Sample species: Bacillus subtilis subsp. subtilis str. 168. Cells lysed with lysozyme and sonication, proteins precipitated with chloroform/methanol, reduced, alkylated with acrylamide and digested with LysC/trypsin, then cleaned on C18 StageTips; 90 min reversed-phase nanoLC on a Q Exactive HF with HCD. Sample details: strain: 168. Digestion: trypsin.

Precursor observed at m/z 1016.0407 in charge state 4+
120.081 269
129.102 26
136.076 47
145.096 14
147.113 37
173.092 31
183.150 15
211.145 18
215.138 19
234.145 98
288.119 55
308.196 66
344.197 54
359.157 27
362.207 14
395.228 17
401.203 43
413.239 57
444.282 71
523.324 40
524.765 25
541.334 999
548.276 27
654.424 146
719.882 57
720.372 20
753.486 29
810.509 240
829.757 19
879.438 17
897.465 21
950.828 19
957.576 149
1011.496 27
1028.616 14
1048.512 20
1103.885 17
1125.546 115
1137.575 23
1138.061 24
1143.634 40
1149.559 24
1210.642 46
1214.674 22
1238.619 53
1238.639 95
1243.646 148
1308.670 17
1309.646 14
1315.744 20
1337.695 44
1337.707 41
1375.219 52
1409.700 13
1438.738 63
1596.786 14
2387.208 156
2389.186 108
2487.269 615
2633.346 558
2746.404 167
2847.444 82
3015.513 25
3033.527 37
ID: AAYPIHMINNIVTPSMAGHPSAIVFLTADAFGVLPPISK
Est. probability: 99%
Next best: none
Mods: none
Chemical formula: C188H294N46O50S2
Intensity explained: 79%
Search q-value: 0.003
Protein match: Phosphoenolpyruvate carboxykinase (ATP) (pckA, P54418)
Protein positions: 320-358
Taxon: Bacillus subtilis
Neutral mass: 4060.134 Da
Residues whose order the peaks leave open: A1-I8, P14-A22, P36-I37
What each peak is: y1 = 147.11, y2 = 234.15, y4 = 444.28, y5 = 541.33, y6 = 654.42, y7 = 753.49, y8 = 810.51, y9 = 957.58, y10 = 1028.62, y11 = 1143.63, y12 = 1214.67, y13 = 1315.74, b8 = 897.47, b9 = 1011.50, b10 = 1125.55, b11 = 1238.64, b12 = 1337.71, b13 = 1438.74, b13 2+ = 719.88, b22 2+ = 1137.58, b23 = 2387.21, b24 2+ = 1243.65, b25 = 2633.35, b26 = 2746.40, b27 = 2847.44, b29 = 3033.53, y1-H2O = 129.10, y5-H2O = 523.32, b8-H2O = 879.44, b25-NH3 2+ = 1308.67, b29-H2O = 3015.51, a11 = 1210.64, internal TA-CO = 145.10, internal TA = 173.09, internal PI-CO = 183.15, internal PI = 211.15, internal LT = 215.14, internal TAD = 288.12, internal LPP = 308.20, internal FLT-H2O = 344.20, internal TADA = 359.16, internal FLT = 362.21, internal PPIS = 395.23, internal LTAD = 401.20, Imm-F = 120.08, Imm-Y = 136.08